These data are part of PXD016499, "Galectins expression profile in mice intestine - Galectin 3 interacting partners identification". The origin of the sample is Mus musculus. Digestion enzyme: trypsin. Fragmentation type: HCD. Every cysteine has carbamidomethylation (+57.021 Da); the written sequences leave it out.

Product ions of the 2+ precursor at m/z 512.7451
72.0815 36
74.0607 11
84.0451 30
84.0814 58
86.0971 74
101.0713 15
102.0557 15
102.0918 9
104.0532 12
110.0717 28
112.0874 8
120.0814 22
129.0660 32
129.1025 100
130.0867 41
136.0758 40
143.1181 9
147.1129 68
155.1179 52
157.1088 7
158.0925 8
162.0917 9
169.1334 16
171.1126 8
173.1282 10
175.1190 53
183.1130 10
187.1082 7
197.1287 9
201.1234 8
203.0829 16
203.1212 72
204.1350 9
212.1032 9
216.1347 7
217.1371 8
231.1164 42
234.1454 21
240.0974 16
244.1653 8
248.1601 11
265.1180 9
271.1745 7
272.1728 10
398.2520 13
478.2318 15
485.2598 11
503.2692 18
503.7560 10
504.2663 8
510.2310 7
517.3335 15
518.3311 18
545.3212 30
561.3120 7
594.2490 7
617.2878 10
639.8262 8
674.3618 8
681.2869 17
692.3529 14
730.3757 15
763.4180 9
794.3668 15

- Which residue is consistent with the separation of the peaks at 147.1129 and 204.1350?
  They sit 57.0221 apart, and that matches glycine (G) (residue mass 57.0215).

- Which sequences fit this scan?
  #1 VMLSGM(ox)GEGK: 98%

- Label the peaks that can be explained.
  147.11 → y1
204.14 → y2
594.25 → y6
681.29 → y7
794.37 → y8
231.12 → b2
129.10 → y1-H2O
130.09 → y1-NH3
187.11 → y2-NH3
730.38 → y8-CH4SO
617.29 → b6-H2O
203.12 → a2
72.08 → imm(V)
84.05 → imm(E-H2O)
84.08 → imm(K-NH3)
86.10 → imm(L/I)
102.06 → imm(E)
104.05 → imm(M)

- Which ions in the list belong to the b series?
  b2.